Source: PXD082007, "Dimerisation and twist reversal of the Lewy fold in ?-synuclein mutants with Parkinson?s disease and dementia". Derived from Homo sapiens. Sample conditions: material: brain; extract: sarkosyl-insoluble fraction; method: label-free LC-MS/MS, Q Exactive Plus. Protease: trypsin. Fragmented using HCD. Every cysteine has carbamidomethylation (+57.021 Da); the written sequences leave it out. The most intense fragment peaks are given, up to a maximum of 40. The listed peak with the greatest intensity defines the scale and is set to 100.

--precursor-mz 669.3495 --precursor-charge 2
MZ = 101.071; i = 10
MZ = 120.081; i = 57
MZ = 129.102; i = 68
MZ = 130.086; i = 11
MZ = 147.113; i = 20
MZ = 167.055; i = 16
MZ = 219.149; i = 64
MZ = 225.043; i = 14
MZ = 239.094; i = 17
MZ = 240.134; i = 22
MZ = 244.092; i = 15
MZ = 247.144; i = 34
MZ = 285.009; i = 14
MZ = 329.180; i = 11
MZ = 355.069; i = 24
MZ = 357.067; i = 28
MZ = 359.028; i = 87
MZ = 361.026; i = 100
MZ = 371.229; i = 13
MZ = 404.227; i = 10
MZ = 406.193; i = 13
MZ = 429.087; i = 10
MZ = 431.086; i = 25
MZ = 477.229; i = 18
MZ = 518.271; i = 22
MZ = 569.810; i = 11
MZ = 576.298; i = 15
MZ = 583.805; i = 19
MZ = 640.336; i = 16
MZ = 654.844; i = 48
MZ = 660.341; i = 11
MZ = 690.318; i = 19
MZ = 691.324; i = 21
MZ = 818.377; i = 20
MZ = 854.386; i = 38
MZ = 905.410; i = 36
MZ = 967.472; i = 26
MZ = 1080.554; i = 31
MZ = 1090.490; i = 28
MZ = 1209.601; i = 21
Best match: KELLYDVAGSDK (99%)
Modified residues: none
Molecular formula: C59H96N14O21
Matched intensity: 30%
Protein match: Phospholipase A and acyltransferase 3 (PLAAT3, P53816)
Taxon: Homo sapiens
Observed mass: 1336.684 Da
Order taken from the database: G9-D11
Fragment assignments:
- 147.11: y1
- 406.19: y4
- 477.23: y5
- 576.30: y6
- 691.32: y7
- 854.39: y8
- 967.47: y9
- 1080.55: y10
- 1209.60: y11
- 371.23: b3
- 129.10: y1-H2O
- 130.09: y1-NH3
- 240.13: b2-H2O
- 660.34: parent-H2O^2